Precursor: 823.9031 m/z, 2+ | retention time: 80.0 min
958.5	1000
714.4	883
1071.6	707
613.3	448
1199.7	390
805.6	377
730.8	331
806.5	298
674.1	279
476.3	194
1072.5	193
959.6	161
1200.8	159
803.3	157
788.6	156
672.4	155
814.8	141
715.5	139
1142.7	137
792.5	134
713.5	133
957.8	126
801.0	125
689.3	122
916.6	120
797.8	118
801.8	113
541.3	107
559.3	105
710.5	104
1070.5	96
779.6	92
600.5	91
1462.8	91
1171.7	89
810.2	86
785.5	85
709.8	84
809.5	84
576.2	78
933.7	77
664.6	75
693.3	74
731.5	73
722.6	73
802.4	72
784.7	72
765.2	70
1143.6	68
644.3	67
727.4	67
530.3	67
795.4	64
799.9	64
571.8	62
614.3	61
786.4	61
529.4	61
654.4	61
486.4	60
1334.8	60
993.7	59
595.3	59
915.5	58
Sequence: GENFGALMITHYQR[Label:13C(6)15N(4)]
P(correct): 99%
Elemental formula: C66[13C]6H109N17[15N]4O21S | Calculated monoisotopic mass: 1645.7910 Da | Precursor error: +0.4 ppm | Explained intensity: 67% | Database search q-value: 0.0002 | Protein: FeS assembly ATPase SufC (sufC, A0A0H3K7Q2) | Location: 194-207 | Organism: Staphylococcus aureus
Peak assignments:
958.5	1000 y(7)
714.4	883 y(5)
1071.6	707 y(8)
613.3	448 y(4)
1199.7	390 y(10)
805.6	377 ?
730.8	331 y(12) 2+
806.5	298 ?
674.1	279 y(11) 2+
476.3	194 y(3)
1072.5	193 y(8) M+1
959.6	161 y(7) M+1
1200.8	159 y(10) M+1
803.3	157 b(8)-NH3
788.6	156 ?
672.4	155 b(7)-NH3
814.8	141 precursor-H2O 2+
715.5	139 y(5) M+1
1142.7	137 y(9)
792.5	134 ?
713.5	133 ?
957.8	126 ?
801.0	125 ?
689.3	122 b(7)
916.6	120 b(9)-NH3
797.8	118 ?
801.8	113 ?
541.3	107 ?
559.3	105 b(6)-NH3
710.5	104 ?
1070.5	96 ?
779.6	92 ?
600.5	91 y(10) 2+
1462.8	91 b(13)
1171.7	89 b(11)
810.2	86 ?
785.5	85 ?
709.8	84 ?
809.5	84 y(6)-H2O
576.2	78 b(6)
933.7	77 b(9)
664.6	75 ?
693.3	74 ?
731.5	73 ?
722.6	73 ?
802.4	72 b(8)-H2O
784.7	72 ?
765.2	70 ?
1143.6	68 ?
644.3	67 ?
727.4	67 ?
530.3	67 ?
795.4	64 y(13) 2+
799.9	64 ?
571.8	62 y(9) 2+
614.3	61 y(4) M+1
786.4	61 ?
529.4	61 ?
654.4	61 ?
486.4	60 ?
1334.8	60 b(12)
993.7	59 ?
595.3	59 y(4)-H2O
915.5	58 b(9)-H2O

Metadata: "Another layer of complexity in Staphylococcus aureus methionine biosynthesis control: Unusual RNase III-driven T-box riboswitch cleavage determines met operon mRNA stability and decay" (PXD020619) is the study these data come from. The sample material stems from Staphylococcus aureus subsp. aureus str. Newman. Peptides were produced with trypsin as the protease. These are CID spectra. MS2 resolution: low (0.5 m/z tolerance).